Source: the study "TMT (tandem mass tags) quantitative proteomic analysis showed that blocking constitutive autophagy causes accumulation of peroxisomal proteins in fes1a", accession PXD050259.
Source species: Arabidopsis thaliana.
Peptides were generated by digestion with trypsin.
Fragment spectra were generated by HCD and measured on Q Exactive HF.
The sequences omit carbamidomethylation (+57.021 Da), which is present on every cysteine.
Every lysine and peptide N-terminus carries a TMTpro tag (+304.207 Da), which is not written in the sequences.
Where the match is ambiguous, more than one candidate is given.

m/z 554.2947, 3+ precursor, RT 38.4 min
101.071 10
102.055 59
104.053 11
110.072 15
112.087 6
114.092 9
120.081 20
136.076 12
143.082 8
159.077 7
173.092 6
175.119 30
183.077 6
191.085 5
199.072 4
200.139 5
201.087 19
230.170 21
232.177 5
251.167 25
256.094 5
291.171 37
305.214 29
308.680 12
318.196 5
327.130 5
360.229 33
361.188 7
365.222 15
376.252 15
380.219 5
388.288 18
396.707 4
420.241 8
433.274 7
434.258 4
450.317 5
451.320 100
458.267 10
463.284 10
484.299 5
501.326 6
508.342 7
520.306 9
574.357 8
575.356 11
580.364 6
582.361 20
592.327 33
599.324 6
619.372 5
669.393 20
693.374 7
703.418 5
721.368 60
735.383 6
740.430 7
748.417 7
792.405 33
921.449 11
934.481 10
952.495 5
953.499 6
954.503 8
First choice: ASEEAEASMK
P(correct): 99%
Precursor error: -0.7 ppm
Residues the ladder does not order: none
Marked peaks:
451.320: y1
582.361: y2
669.393: y3
740.430: y4
376.252: b1
463.284: b2
592.327: b3
721.368: b4
792.405: b5
921.449: b6
693.374: a4
102.055: Imm-E
104.053: Imm-M
305.214: tag ion